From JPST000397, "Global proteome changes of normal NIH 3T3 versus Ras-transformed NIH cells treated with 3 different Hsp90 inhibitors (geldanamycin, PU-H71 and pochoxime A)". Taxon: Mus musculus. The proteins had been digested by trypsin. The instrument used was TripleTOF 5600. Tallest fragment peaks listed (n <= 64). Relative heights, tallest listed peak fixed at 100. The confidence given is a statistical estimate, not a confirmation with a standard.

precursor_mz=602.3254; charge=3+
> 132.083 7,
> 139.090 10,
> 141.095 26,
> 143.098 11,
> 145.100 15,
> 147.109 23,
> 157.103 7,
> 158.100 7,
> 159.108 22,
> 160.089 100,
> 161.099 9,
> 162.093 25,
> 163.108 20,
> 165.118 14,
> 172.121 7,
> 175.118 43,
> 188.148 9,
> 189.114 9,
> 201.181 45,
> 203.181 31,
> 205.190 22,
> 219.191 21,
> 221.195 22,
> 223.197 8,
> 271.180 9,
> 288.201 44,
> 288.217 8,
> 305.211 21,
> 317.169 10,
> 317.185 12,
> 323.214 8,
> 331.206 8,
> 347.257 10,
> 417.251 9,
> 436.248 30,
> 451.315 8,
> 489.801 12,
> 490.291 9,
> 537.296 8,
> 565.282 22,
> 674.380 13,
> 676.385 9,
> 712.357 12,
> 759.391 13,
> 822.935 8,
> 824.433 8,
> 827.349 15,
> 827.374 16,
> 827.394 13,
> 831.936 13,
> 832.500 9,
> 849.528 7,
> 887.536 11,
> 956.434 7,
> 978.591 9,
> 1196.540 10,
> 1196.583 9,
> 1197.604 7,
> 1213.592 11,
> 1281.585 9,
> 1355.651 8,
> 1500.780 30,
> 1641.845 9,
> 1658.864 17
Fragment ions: 175.12 = y1+ +R | 288.20 = y2+ +L | 417.25 = y3+ +E | 978.59 = y5+ +EK[iTRAQ8plex] | 489.80 = y5++ | 436.25 = b1+ +[iTRAQ8plex]-M | 712.36 = b3+ +EF | 827.39 = b4+ +D | 956.43 = b5+ +E | 759.39 = b7++ +K[iTRAQ8plex]E | 271.18 = y2-NH3+ | 537.30 = a2+ | 305.21 = whole tag
Rank 1: [iTRAQ8plex]-MEFDEK[iTRAQ8plex]ELR, confident
PTMs: an iTRAQ 8-plex tag on the N-terminus and an iTRAQ 8-plex tag on K6 | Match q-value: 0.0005 | Source protein: Dynamin-1 (Dnm1, P39053) | Species: Mus musculus | Observed mass: 1803.954 Da | Order not fixed by the main ion series: E2-F3